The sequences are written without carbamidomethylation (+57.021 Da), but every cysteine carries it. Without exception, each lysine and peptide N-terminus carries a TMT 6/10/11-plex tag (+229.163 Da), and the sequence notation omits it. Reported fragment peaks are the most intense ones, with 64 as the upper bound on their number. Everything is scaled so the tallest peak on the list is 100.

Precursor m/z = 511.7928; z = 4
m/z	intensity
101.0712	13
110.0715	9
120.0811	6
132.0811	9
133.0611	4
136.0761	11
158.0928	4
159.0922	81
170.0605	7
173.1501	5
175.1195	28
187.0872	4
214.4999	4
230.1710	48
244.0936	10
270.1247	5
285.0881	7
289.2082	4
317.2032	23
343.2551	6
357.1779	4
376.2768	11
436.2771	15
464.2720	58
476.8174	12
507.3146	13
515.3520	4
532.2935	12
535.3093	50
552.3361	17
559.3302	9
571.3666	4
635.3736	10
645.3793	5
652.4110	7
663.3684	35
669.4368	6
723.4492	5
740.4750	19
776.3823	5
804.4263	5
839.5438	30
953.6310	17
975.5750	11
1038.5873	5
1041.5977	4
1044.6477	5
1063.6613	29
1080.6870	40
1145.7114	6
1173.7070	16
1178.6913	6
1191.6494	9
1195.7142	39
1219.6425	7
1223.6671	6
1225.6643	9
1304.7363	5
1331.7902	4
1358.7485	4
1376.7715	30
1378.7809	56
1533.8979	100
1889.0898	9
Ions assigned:
m/z 175.1195: y1
m/z 669.4368: y3
m/z 740.4750: y4
m/z 839.5438: y5
m/z 476.8174: y6 2+
m/z 1080.6870: y7
m/z 1195.7142: y8
m/z 317.2032: b1
m/z 464.2720: b2
m/z 535.3093: b3
m/z 663.3684: b4
m/z 158.0928: y1-NH3
m/z 515.3520: y2-NH3
m/z 652.4110: y3-NH3
m/z 723.4492: y4-NH3
m/z 1063.6613: y7-NH3
m/z 1178.6913: y8-NH3
m/z 289.2082: a1
m/z 436.2771: a2
m/z 507.3146: a3
m/z 635.3736: a4
m/z 244.0936: internal DQ
m/z 357.1779: internal DQL
m/z 101.0712: immonium Q
m/z 110.0715: immonium H
m/z 120.0811: immonium F
m/z 159.0922: immonium W
m/z 230.1710: tag ion
Peptide call: SFAQWDQLVAHKR [secure, 99%]
Mods: only the fixed ones
Theoretical neutral mass: 2043.1420 Da
Share of listed intensity explained: 59%
Cleavages seen: 11 of 12
From protein: DNA-binding protein REPIN1 (REPIN1, Q9BWE0)
Residues: 185-197
Neutral mass: 2043.142 Da

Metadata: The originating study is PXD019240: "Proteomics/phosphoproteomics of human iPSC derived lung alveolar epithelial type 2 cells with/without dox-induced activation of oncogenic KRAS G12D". The sample derives from Homo sapiens. Recorded for this sample: strain: iPSC line with NKX2-1 GFP and SFTPC tdTomato reporters; material: iPSC-derived alveolar epithelial type 2 cells; genotype: doxycycline-inducible KRAS G12D in AAVS1; extract: whole proteome; tmt mix: doxycycline vs vehicle. The peptides come from proteins digested with trypsin. Data were collected on Q Exactive HF-X. Fragments with a clear isotope pattern were recalculated as singly charged ions.